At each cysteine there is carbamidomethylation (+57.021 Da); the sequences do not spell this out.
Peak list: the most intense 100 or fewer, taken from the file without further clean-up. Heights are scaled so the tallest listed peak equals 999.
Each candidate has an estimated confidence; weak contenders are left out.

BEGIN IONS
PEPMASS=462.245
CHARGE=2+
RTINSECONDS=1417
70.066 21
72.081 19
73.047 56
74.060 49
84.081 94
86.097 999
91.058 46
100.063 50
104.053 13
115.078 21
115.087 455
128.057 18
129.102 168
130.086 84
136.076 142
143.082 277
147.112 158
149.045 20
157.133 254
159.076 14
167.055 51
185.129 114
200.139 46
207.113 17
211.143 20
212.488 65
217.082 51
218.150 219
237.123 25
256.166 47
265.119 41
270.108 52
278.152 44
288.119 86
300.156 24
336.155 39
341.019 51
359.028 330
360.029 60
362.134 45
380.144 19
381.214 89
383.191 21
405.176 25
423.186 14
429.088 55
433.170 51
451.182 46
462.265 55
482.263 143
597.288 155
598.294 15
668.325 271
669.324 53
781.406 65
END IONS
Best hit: AALADTYAK - 99%
Molecular formula: C41H66N10O14; Intensity explained: 79%; Bonds covered: 7 of 8; Protein match: Acetyl-coenzyme A carboxylase carboxyl transferase subunit alpha (accA, A0A1I7NRY4); Residues: 52-60
Annotation: [(74.06, "imm T"), (84.08, "imm K-17"), (86.10, "imm L/I"), (115.09, "a2"), (129.10, "y1-18"), (130.09, "y1-17"), (136.08, "imm Y"), (143.08, "b2"), (147.11, "y1"), (157.13, "internal AL-28"), (185.13, "internal AL"), (200.14, "y2-18"), (217.08, "internal DT"), (218.15, "y2"), (237.12, "internal TY-28"), (256.17, "b3"), (265.12, "internal TY"), (270.11, "internal ADT-18"), (288.12, "internal ADT"), (300.16, "internal LAD"), (336.16, "internal TYA"), (362.13, "internal DTY-18"), (380.14, "internal DTY"), (381.21, "y3"), (451.18, "internal ADTY"), (482.26, "y4"), (597.29, "y5"), (598.29, "y5 iso1"), (668.33, "y6"), (669.32, "y6 iso1"), (781.41, "y7")]

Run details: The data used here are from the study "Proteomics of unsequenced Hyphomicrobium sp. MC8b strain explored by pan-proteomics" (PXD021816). Organism of origin: Hyphomicrobium sp. MC8b. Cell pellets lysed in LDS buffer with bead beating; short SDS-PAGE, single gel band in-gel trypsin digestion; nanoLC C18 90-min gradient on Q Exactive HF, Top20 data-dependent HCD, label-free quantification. Sample details: strain: MC8b; material: cells; medium: mineral minimal medium; time: exponential phase; genome: PRJEB40967. Proteolytic enzyme: trypsin. Acquisition instrument: Q Exactive HF.